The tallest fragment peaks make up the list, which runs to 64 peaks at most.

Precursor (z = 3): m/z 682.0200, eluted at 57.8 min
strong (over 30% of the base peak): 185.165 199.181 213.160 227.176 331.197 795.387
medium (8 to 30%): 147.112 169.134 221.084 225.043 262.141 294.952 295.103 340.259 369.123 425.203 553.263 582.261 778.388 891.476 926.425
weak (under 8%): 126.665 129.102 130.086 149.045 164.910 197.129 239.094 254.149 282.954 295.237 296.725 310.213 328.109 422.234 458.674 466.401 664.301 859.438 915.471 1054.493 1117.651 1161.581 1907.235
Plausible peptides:
1. LILPVGPAGGN(deam)QMLEQYDK - 0.90
2. LILPVGPAGGNQ(deam)MLEQYDK - 0.05
Modified residues: deamidation on N11 | Chemical formula: C91H146N22O29S | Monoisotopic mass: 2043.0347 Da | Mass error: +1.7 ppm | Bonds covered: 9 of 18 | Protein match: Protein-L-isoaspartate(D-aspartate) O-methyltransferase (PCMT1, P22061) | Position in protein: 179-197 | Species: Homo sapiens | Precursor neutral mass: 2043.038 Da | Order not fixed by the main ion series: P4-N11, L14-E15
Ion assignments, taking the likeliest candidate:
mz,ion
147.11,y1
262.14,y2
425.20,y3
553.26,y4
795.39,y6
926.43,y7
1054.49,y8
227.18,b2
340.26,b3
129.10,y1-H2O
130.09,y1-NH3
664.30,y5-H2O
199.18,a2
169.13,int(PV-CO)
197.13,int(PV)
254.15,int(PVG)
310.21,int(LPV)

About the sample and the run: The biological source of the sample is Homo sapiens. Protein cleavage by trypsin. The fragmentation method was HCD.